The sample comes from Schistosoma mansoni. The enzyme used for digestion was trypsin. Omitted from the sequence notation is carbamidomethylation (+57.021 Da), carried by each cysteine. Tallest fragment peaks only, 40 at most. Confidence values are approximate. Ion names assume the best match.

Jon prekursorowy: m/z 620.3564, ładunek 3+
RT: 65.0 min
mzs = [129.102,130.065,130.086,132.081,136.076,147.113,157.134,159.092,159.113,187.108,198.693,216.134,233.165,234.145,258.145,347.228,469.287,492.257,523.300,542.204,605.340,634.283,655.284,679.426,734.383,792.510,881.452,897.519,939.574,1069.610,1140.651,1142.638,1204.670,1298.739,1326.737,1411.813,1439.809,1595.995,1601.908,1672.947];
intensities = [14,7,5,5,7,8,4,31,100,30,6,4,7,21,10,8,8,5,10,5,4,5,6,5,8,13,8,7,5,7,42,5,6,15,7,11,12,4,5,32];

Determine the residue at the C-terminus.
It is lysine (K).

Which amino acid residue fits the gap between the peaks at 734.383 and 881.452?
Gap 147.069: phenylalanine (F), residue mass 147.068.

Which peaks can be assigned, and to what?
147.113: y1
234.145: y2
347.228: y3
734.383: y6
881.452: y7
1204.670: y10
1601.908: y13
1672.947: y14
187.108: b2
258.145: b3
129.102: y1-18
130.086: y1-17
216.134: y2-18
159.113: a2
469.287: int. ALQR
159.092: W immonium

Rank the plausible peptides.
SVALQRPILFSNWLSK
Probability correct: 99%
Competing matches: n/a

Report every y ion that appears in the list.
y1, y2, y3, y6, y7, y10, y13 and y14.

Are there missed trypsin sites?
The peptide contains none.